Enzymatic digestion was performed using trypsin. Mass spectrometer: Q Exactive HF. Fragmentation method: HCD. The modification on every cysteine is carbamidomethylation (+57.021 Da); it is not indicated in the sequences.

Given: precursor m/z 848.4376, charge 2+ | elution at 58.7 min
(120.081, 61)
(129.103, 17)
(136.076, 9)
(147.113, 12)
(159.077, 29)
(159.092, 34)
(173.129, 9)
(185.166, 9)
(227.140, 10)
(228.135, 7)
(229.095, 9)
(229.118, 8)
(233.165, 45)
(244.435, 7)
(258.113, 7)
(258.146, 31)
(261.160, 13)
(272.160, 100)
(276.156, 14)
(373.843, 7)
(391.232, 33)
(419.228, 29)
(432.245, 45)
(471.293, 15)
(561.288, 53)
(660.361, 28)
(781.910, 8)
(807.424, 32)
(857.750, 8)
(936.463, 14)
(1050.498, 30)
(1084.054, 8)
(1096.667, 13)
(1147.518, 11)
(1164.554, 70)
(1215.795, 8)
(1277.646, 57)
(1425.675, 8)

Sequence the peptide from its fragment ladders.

Precursor (2+) at m/z 848.4376: neutral mass 1694.861 Da.

y ions in order from the C-terminus, measured from water plus a proton (19.018):
y1 147.113: +128.095 = K
y2 276.156: +129.043 = E
y? 432.245: +156.089 = possibly R, or G + V (order not shown)
y? 561.288: +129.043 = E
y? 660.361: +99.073 = V
y? 807.424: +147.063 = F
y? 936.463: +129.039 = E
y? 1050.498: +114.035 = N
y? 1164.554: +114.056 = N
y? 1277.646: +113.092 = L/I
Taking the last y ion from MH+ leaves 418.22 = a gap (residues unknown)

b-ion series, N-terminus onward, starting at 1.007 (a proton):
b2 159.077: +158.070 = possibly A + S, or G + T (order not shown)
b3 272.160: +113.083 = L/I
b4 419.228: +147.068 = F

These steps get as far as <gap 158.070>LFLNNEFVE<gap 156.089>EK, leaving the gaps open. Any L could be I.

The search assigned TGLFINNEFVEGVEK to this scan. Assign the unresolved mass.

Gap 158.070 -> TG (158.069)
Gap 156.089 -> GV (156.090)
Calculated mass 1694.852 Da; observed 1694.861 Da.

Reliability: very high
Interpreted peaks: 147.113 y1, 276.156 y2, 432.245 y4, 561.288 y5, 660.361 y6, 807.424 y7, 936.463 y8, 1050.498 y9, 1164.554 y10, 1277.646 y11, 159.077 b2, 272.160 b3, 419.228 b4, 129.103 y1-H2O, 258.146 y2-H2O, 1147.518 y10-NH3, 391.232 a4, 228.135 IN internal, 229.095 NN internal, 229.118 VE internal, 233.165 LF-CO internal, 261.160 LF internal, 120.081 imm(F)